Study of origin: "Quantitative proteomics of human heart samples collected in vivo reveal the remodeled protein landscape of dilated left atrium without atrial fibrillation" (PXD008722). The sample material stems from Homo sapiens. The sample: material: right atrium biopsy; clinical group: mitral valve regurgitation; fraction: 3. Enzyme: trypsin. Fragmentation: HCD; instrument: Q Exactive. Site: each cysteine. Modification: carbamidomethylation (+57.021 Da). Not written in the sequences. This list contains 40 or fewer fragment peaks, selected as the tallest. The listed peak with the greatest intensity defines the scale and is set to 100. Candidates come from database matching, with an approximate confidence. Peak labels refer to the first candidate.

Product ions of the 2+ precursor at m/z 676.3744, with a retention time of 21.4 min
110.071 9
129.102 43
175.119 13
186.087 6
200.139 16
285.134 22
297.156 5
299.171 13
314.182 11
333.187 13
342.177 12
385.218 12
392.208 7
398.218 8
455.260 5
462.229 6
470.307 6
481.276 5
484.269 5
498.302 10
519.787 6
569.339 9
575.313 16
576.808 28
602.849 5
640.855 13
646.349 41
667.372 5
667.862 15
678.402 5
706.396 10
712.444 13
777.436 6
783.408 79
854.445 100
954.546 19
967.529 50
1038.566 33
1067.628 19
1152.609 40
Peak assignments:
y1 175.119
y3 333.187
y4 462.229
y5 575.313
y6 646.349
y7 783.408
y7++ 392.208
y8 854.445
y9 967.529
y9++ 484.269
y10 1038.566
y10++ 519.787
y11 1152.609
y11++ 576.808
y12++ 640.855
b2 200.139
b3 314.182
b4 385.218
b5 498.302
b6 569.339
b7 706.396
b8 777.436
b3-NH3 297.156
b5-NH3 481.276
a5 470.307
a7 678.402
precursor-H2O++ 667.372
precursor-NH3++ 667.862
int NA 186.087
int NAL 299.171
immonium H 110.071
Call: AKNALAHALQ(+0.98)SAR, 0.99
Modifications: deamidation on Q10 | Theoretical neutral mass: 1350.7368 Da | Mass error: -1.9 ppm | Share of listed intensity explained: 80% | Bond coverage: 11 of 12 | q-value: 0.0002 | Neutral mass: 1350.734 Da | Order not shown by the fragments: S11-A12